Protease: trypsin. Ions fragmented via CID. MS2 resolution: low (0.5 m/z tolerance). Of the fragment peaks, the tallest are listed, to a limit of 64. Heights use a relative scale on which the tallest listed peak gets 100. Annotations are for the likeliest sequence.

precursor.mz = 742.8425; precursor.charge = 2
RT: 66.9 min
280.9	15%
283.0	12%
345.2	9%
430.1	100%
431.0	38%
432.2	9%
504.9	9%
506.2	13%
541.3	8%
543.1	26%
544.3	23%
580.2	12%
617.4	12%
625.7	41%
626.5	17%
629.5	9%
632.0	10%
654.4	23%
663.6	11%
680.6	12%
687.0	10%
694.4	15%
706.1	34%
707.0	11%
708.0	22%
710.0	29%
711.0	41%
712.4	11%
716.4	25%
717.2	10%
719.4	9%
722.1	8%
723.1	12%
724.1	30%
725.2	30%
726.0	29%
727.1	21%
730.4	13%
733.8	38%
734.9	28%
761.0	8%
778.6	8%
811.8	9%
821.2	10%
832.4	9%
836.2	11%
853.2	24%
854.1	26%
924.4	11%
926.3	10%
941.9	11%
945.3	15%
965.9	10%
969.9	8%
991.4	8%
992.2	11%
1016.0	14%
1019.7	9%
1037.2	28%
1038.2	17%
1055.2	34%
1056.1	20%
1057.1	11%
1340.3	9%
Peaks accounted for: 430.1 (y4+) | 431.0 (y4+ iso1) | 543.1 (y5+) | 625.7 (y10++) | 632.0 (b5+) | 706.1 (y6+) | 707.0 (y6+ iso1) | 733.8 (precursor-H2O++) | 761.0 (b6-H2O+) | 853.2 (y7+) | 1055.2 (b8+) | 1056.1 (b8+ iso1)
Peptide call: SFSM(ox)YFYLPDAK (prob. 0.90)
PTMs: oxidation on M4
Chemical formula: C71H97N13O20S
Calculated monoisotopic mass: 1483.6694 Da
Mass error: +0.7 ppm
Matched intensity: 33%
Backbone bonds with an ion: 5 of 11
Precursor neutral mass: 1483.670 Da
Stretches of unproven order: S1-F2, S3-Y5, P9-K12